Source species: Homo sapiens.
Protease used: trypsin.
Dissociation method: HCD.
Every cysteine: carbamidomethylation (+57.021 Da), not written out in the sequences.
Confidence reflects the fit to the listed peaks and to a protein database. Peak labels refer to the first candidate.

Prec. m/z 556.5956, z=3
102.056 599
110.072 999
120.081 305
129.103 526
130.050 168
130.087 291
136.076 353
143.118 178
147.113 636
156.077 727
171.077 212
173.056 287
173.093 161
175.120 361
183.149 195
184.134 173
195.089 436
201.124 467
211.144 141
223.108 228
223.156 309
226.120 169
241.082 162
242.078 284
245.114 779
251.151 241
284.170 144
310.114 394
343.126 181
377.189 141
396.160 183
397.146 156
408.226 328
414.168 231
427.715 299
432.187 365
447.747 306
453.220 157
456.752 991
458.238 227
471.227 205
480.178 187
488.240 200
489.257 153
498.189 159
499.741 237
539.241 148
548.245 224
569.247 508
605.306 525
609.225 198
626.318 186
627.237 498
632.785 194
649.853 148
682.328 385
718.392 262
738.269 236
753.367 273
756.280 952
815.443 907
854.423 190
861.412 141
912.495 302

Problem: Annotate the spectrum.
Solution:
imm H	110.072
y8^2	456.752
b7	756.280
y7	815.443
y1	147.113
imm E	102.056
y1-H2O	129.103
y5	605.306
b6	627.237
b2	195.089
b3	310.114
y7^2	408.226
y8-H2O^2	447.747
imm F	120.081
y8	912.495
y1-NH3	130.087
y6	718.392
b7-H2O	738.269
y4	458.238
b6-H2O	609.225
PL-CO internal	183.149
b5-H2O	480.178
b5	498.189
b4	397.146
y2	284.170
PL internal	211.144

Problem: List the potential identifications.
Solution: GHDSTEEPPLFSSHK
Match confidence: near certain, 99%

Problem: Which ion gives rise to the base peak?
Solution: At m/z 110.072: imm H, corresponding to the immonium ion of histidine.